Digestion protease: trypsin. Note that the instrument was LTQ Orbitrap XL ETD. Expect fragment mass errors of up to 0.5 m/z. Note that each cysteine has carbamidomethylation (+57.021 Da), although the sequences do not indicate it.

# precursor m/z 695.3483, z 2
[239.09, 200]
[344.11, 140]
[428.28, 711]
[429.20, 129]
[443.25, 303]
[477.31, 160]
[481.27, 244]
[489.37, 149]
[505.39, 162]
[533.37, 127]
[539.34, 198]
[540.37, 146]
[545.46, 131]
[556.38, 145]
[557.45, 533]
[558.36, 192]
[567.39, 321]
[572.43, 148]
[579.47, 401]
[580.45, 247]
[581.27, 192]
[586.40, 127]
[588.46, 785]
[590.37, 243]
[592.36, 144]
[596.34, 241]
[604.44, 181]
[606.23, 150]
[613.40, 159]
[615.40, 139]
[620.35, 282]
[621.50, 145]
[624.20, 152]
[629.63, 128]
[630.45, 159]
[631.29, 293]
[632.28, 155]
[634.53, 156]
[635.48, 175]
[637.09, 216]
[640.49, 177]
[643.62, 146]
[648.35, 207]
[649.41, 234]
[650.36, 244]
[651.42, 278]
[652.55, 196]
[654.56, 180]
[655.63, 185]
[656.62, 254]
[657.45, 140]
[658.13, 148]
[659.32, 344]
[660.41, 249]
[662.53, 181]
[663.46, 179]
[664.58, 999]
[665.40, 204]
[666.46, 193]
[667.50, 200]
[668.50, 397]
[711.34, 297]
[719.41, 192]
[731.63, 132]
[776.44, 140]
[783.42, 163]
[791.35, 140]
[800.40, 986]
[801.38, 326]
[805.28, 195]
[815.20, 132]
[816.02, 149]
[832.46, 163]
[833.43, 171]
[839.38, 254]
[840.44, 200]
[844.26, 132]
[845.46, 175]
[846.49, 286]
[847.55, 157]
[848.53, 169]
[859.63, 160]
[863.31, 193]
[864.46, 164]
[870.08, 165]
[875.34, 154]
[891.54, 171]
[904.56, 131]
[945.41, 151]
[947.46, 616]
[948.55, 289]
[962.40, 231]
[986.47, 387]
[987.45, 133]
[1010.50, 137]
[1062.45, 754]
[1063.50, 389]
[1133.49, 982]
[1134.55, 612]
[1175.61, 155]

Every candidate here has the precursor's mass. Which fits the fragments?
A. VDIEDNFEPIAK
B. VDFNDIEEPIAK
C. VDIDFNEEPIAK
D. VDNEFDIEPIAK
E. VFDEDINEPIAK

Candidate C. Matching b and y ions: 8 for A, 7 for B, 12 for C, 6 for D and 7 for E.

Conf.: 99%
Explained peaks:
428.28  y4
429.20  y4+i
443.25  b4
539.34  y5-H2O
557.45  y5
558.36  y5+i
588.46  y10^2
590.37  b5
783.42  y7-NH3
800.40  y7
801.38  y7+i
833.43  b7
945.41  b8-NH3
947.46  y8
948.55  y8+i
962.40  b8
1062.45  y9
1063.50  y9+i
1175.61  y10